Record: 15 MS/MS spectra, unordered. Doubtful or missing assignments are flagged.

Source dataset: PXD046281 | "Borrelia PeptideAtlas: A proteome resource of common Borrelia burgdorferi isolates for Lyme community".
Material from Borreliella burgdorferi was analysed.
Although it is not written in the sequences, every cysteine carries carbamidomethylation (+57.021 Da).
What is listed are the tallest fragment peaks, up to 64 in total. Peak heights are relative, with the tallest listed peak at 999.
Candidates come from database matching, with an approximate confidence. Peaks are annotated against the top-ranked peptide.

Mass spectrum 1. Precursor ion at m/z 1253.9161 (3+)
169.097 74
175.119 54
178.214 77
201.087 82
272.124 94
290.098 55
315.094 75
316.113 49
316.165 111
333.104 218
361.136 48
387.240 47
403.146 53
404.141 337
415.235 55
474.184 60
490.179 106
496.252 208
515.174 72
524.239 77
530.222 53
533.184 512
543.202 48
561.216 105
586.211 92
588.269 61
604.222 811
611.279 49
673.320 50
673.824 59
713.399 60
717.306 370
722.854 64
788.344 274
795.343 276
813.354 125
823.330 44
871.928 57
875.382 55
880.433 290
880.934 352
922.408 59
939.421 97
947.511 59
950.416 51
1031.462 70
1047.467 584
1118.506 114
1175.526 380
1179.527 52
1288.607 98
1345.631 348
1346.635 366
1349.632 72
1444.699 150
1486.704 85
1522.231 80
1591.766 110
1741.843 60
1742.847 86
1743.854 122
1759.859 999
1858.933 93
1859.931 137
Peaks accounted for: no assignments
Proposed sequence: no peptide assigned

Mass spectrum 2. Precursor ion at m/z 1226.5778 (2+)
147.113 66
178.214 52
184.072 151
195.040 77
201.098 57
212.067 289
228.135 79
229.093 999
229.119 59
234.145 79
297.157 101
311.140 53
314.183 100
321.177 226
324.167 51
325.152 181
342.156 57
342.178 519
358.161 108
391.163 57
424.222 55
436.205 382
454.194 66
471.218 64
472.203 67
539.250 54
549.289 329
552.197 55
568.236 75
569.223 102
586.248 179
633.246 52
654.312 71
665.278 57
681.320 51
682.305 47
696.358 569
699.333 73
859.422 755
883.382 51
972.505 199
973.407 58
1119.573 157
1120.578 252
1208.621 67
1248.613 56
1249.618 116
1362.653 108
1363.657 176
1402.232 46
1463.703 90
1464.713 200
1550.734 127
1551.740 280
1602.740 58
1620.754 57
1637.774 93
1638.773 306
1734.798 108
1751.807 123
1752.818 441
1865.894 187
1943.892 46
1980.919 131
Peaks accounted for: no assignments
Proposed sequence: unknown

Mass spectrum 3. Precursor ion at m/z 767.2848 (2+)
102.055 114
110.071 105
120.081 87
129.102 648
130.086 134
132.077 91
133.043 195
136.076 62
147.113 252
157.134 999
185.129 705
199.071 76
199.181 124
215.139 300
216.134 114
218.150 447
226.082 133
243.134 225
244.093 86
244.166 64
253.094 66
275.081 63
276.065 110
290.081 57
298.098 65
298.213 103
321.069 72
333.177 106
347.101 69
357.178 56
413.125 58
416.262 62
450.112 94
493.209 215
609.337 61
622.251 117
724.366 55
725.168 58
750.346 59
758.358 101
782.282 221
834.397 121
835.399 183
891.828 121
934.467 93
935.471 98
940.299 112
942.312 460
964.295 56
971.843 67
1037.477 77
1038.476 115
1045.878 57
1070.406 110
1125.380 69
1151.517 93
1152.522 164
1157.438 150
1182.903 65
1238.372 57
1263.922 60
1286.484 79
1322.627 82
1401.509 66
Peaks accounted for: no assignments
Proposed sequence: none found

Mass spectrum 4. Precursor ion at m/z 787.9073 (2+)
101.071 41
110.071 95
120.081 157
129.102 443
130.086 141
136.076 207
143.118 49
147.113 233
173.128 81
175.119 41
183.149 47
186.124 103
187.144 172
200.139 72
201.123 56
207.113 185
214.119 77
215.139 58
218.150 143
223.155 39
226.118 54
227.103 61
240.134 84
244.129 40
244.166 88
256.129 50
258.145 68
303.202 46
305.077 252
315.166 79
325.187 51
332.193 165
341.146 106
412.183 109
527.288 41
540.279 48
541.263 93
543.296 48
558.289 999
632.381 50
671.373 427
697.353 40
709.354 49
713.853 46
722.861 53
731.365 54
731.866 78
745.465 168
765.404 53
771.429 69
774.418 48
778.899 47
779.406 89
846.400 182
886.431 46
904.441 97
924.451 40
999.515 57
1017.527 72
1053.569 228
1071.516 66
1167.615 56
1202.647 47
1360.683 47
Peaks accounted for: no assignments
Proposed sequence: no peptide assigned

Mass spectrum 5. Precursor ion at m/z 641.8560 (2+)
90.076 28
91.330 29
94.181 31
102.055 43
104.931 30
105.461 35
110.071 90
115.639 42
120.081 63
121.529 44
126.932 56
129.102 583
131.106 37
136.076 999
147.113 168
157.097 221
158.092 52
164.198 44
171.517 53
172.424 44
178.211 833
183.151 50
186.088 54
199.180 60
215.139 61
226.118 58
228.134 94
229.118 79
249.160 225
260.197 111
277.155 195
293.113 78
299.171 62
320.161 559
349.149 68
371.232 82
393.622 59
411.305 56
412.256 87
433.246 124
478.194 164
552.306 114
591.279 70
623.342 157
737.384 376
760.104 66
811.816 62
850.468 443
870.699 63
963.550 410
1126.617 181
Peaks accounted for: no assignments
Proposed sequence: none found

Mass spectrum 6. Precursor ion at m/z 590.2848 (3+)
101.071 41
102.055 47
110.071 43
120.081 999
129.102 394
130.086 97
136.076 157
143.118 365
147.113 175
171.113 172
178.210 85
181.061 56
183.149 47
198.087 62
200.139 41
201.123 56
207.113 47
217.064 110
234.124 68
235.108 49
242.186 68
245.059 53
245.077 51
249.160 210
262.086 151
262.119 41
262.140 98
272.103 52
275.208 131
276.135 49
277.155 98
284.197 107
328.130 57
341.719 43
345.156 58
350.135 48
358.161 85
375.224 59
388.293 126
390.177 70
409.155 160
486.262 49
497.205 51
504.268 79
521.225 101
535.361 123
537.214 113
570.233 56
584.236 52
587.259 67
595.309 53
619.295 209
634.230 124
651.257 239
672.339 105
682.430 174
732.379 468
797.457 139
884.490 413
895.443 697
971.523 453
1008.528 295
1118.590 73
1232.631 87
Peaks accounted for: 120.081: immonium F | 971.523: y8+ | 884.490: y7+ | 129.102: y1-H2O+ | 651.257: b5+ | 147.113: y1+ | 682.430: y5+ | 409.155: b3+ | 262.086: b2+ | 797.457: y6+ | 275.208: y2+ | 388.293: y3+ | 634.230: b5-NH3+ | 535.361: y4+ | 537.214: b4+ | 672.339: y11-NH3++ | 130.086: y1-NH3+ | 1232.631: y10+ | 1118.590: y9+ | 390.177: int NFQ | 242.186: int LK | 234.124: int NF-CO | 587.259: b5-CH4SO+ | 198.087: b2-CH4SO+ | 345.156: b3-CH4SO+ | 245.059: b2-NH3+ | 497.205: int SDFF | 486.262: y8++ | 235.108: int FS | 276.135: int FQ | 350.135: int SDF | 207.113: int FS-CO | 341.719: y5++ | 262.119: int NF | 101.071: immonium Q
Proposed sequence: M(ox)NFQNFSSDFFLKK
Confidence in the match: 99%
Runners-up: n/a

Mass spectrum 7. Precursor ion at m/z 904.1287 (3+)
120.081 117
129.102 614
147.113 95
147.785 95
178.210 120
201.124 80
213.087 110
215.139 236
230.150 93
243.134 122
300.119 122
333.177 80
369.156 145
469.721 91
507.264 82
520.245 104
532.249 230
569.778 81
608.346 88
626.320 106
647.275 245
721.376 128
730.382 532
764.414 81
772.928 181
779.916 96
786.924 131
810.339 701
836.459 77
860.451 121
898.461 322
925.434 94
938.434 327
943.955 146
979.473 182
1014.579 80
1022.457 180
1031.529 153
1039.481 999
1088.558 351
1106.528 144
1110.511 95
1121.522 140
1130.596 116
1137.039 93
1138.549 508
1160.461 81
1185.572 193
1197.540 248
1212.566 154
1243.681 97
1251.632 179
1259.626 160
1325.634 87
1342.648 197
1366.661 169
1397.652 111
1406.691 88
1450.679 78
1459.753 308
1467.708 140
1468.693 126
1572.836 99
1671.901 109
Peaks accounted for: no assignments
Proposed sequence: no reliable match

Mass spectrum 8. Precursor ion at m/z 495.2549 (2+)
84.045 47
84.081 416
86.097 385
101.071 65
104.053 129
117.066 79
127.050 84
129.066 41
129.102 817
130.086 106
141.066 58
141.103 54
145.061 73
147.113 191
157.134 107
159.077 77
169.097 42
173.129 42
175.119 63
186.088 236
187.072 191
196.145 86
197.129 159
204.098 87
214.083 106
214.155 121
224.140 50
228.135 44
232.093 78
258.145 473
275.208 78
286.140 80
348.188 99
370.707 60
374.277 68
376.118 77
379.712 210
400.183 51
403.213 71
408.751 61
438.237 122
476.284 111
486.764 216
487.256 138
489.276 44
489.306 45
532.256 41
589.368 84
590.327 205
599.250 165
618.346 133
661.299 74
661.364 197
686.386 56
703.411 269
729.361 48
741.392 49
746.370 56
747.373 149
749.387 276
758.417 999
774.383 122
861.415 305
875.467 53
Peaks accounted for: no assignments
Proposed sequence: none found

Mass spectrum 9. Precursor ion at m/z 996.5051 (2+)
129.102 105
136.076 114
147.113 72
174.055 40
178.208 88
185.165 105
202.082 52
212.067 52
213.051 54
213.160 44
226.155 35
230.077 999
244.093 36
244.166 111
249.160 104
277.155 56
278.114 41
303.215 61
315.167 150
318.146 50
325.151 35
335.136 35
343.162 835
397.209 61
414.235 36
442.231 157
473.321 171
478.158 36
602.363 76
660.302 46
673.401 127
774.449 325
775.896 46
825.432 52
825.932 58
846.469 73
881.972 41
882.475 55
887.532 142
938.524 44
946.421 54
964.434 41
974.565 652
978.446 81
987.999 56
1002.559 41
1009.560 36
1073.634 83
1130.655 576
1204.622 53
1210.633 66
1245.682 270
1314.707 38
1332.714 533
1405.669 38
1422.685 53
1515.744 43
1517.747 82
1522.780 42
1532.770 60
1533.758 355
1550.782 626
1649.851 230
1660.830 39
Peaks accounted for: no assignments
Proposed sequence: unassigned

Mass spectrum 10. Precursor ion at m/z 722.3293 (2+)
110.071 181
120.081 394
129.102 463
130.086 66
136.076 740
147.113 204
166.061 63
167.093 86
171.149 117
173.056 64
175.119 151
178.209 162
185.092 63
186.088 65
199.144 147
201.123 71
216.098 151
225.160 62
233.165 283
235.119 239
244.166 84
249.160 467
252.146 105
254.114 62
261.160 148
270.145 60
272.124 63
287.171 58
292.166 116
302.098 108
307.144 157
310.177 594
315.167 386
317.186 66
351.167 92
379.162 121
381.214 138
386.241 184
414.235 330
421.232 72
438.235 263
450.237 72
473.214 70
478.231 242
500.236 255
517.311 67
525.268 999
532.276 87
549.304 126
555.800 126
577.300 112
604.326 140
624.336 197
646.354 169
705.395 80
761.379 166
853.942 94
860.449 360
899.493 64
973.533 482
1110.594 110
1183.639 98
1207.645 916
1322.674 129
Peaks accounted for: no assignments
Proposed sequence: unidentified

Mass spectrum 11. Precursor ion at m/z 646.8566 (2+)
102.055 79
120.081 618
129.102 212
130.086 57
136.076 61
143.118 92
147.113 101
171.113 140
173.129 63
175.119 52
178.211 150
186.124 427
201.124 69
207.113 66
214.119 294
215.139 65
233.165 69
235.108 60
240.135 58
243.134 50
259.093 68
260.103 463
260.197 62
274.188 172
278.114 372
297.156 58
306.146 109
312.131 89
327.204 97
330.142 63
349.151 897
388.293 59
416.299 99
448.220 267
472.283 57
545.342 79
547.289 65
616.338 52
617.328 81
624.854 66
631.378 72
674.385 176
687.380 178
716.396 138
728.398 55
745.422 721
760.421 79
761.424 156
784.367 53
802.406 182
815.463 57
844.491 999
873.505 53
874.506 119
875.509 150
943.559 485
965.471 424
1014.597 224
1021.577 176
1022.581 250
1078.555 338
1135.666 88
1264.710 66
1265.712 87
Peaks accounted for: 844.491: y7+ | 745.422: y6+ | 120.081: immonium F | 943.559: y8+ | 1014.597: y9+ | 129.102: y1-H2O+ | 674.385: y5+ | 147.113: y1+ | 416.299: y3+ | 617.328: b6+ | 102.055: a1+ | 545.342: y4+ | 330.142: b3-H2O+ | 472.283: y8++ | 130.086: y1-NH3+ | 728.398: y6-NH3+
Proposed sequence: (ac)-SFAVVAEEIRK at M+2
Confidence in the match: 99%
Runners-up: n/a

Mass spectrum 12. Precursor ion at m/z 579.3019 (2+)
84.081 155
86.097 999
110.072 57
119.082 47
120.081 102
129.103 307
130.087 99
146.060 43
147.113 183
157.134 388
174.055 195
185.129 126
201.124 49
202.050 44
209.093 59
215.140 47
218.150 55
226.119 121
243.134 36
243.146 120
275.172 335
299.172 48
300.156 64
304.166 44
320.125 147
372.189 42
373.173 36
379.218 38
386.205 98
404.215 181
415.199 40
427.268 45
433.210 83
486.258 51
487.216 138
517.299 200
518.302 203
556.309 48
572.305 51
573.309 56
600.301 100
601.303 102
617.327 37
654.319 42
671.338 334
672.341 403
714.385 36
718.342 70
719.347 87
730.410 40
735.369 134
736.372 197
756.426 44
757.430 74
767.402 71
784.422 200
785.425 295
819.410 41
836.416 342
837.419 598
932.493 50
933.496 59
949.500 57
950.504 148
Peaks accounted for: no assignments
Proposed sequence: none found

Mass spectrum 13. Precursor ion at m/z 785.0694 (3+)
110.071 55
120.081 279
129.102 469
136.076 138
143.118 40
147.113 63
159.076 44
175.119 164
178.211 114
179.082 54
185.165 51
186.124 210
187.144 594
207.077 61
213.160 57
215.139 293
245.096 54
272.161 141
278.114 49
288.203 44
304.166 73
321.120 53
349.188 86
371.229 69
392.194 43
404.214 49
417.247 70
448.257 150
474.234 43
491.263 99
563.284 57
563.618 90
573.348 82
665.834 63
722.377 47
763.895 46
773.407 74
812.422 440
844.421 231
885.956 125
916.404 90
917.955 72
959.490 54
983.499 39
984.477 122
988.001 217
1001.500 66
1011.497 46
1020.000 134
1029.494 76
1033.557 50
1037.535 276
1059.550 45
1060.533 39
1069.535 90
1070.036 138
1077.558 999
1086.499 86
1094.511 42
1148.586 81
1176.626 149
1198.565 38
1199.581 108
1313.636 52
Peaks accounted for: 187.144: a2+ | 812.422: y14-CH4SO++ | 215.139: b2+ | 120.081: immonium F | 1037.535: y18-CH4SO++ | 844.421: y14++ | 988.001: y17-CH4SO++ | 175.119: y1+ | 1070.036: y18++ isotope | 1020.000: y17++ | 885.956: y15-CH4SO++ | 984.477: y8-NH3+ | 1069.535: y18++ | 573.348: y4+ | 304.166: int VGF | 917.955: y15++ | 417.247: y3+ | 371.229: b4+ | 1001.500: y8+ | 665.834: y11++ | 1313.636: y11-NH3+ | 722.377: y12++ | 392.194: int FFP | 1060.533: y18-H2O++ | 983.499: y8-H2O+
Proposed sequence: TIVGFFPM(ox)LSEIPSEDRIER at M+1
Confidence in the match: 99%
Runners-up: n/a

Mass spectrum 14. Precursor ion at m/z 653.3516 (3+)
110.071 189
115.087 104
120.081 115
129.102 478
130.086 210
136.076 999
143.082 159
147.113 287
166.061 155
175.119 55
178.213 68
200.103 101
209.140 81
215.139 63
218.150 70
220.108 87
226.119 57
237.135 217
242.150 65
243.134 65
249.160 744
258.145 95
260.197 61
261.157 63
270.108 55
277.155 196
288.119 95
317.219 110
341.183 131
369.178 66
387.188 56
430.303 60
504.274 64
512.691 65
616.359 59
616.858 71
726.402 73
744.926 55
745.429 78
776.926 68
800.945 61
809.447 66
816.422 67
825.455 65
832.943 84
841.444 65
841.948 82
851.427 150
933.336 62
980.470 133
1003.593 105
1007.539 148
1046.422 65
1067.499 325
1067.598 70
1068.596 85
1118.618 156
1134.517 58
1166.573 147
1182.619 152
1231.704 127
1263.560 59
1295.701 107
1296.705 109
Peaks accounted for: 136.076: immonium Y | 249.160: a2+ | 129.102: y1-H2O+ | 147.113: y1+ | 130.086: y1-NH3+ | 277.155: b2+ | 1118.618: y11-CH4SO+ | 1182.619: y11+ | 1231.704: y12-CH4SO+ | 120.081: immonium F | 317.219: y3+ | 1296.705: y12+ isotope | 1295.701: y12+ | 1003.593: y10-CH4SO+ | 288.119: int ETG | 258.145: int TGV | 1068.596: y10+ isotope | 841.948: y16++ isotope | 745.429: y15-CH4SO++ isotope | 726.402: y14++ | 1067.598: y10+ | 776.926: y15++ | 809.447: y16-CH4SO++ | 841.444: y16++ | 825.455: y7+ | 243.134: int LE | 215.139: int LE-CO | 261.157: int FL | 260.197: y2+ | 430.303: y4+ | 387.188: int ETGV | 270.108: int ETG-H2O | 744.926: y15-CH4SO++
Proposed sequence: YLETGVLDGGKTM(ox)FLGLK
Confidence in the match: 99%
Runners-up: n/a

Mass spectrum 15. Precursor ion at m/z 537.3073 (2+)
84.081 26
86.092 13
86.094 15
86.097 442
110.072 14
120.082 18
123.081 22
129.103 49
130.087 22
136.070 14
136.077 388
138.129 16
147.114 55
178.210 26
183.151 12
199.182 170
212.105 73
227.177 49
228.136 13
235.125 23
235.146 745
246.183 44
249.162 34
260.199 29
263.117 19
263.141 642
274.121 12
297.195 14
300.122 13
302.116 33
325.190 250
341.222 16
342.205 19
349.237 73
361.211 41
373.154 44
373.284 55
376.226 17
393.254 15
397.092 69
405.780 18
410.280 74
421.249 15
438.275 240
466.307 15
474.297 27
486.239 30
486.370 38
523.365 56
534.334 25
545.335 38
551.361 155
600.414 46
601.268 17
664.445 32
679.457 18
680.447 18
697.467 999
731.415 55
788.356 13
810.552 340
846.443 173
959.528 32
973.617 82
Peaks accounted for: no assignments
Proposed sequence: none found